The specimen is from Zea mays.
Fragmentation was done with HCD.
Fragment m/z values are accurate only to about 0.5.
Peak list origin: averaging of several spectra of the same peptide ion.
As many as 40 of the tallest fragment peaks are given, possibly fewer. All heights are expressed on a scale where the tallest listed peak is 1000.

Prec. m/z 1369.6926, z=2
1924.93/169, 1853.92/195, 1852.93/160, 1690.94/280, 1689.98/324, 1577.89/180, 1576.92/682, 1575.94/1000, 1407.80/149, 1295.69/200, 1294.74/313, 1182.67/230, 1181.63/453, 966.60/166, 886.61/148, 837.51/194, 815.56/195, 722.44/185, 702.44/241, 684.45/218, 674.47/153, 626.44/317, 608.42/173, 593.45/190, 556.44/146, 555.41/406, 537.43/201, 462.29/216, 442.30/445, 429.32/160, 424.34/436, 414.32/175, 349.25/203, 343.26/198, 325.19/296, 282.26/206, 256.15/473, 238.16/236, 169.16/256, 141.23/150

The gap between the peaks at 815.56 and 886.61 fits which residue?
The peaks are 71.05 apart, matching alanine (A) with residue mass 71.04.

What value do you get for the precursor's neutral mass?
It is 2737.371 Da, since (m/z − 1.00728) × 2 gives that value.

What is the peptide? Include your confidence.
LFPASSVIAYNPALLSQEDEMLMAK
ID confidence: 99%

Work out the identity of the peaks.
1575.94 [y(14)] | 1576.92 [y(14) 13C] | 1181.63 [y(10)] | 1689.98 [y(15)] | 1294.74 [y(11)] | 1690.94 [y(15) 13C] | 702.44 [b(7)] | 1182.67 [y(10) 13C] | 684.45 [b(7)-H2O] | 462.29 [y(4)] | 349.25 [y(3)] | 1295.69 [y(11) 13C] | 815.56 [b(8)] | 1853.92 [y(16) 13C] | 837.51 [y(7)] | 593.45 [y(5)] | 722.44 [y(6)] | 966.60 [y(8)] | 429.32 [b(4)] | 1852.93 [y(16)] | 674.47 [a(7)] | 1407.80 [y(12)] | 886.61 [b(9)]